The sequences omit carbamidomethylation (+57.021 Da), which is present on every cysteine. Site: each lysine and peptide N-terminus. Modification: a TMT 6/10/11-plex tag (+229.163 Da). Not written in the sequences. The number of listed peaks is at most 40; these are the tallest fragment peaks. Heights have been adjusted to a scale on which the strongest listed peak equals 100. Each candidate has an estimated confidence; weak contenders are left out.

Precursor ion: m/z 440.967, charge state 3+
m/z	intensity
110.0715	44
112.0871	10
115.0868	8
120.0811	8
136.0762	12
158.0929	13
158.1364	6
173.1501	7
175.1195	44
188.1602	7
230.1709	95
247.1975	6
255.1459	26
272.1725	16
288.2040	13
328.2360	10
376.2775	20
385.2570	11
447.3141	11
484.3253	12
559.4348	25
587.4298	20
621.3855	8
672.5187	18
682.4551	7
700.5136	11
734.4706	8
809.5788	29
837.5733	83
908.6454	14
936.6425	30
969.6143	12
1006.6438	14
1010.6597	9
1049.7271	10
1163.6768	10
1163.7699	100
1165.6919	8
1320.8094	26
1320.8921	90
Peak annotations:
y1 +R	175.1195
y2 +P	272.1725
y3 +I	385.2570
y4 +V	484.3253
y5 +H	621.3855
y6 +L	734.4706
b1 +K	587.4298
b2 +L	700.5136
b3 +H	837.5733
b4 +V	936.6425
b5 +I	1049.7271
y1-17	158.0929
y2-17	255.1459
a1	559.4348
a2	672.5187
a3	809.5788
a4	908.6454
p	1320.8921
H immonium	110.0715
R-17 immonium	112.0871
intact tag	230.1709
Sequences that fit:
* KLHVIPR [high]
Bond coverage: 6 of 6
Measured neutral mass: 1319.879 Da
Order not shown by the fragments: none

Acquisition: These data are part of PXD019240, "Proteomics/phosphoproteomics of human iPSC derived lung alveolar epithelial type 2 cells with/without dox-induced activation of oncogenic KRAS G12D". Organism: Homo sapiens. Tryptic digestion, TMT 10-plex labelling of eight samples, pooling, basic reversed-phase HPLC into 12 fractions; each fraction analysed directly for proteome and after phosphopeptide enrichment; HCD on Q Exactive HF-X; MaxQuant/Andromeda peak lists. Conditions of this sample: strain: iPSC line with NKX2-1 GFP and SFTPC tdTomato reporters; material: iPSC-derived alveolar epithelial type 2 cells; genotype: doxycycline-inducible KRAS G12D in AAVS1; extract: whole proteome; tmt mix: doxycycline vs vehicle. The proteins had been digested by trypsin. Instrument used: Q Exactive HF-X. Fragment peaks have been charge-reduced to 1+ wherever their charge could be determined.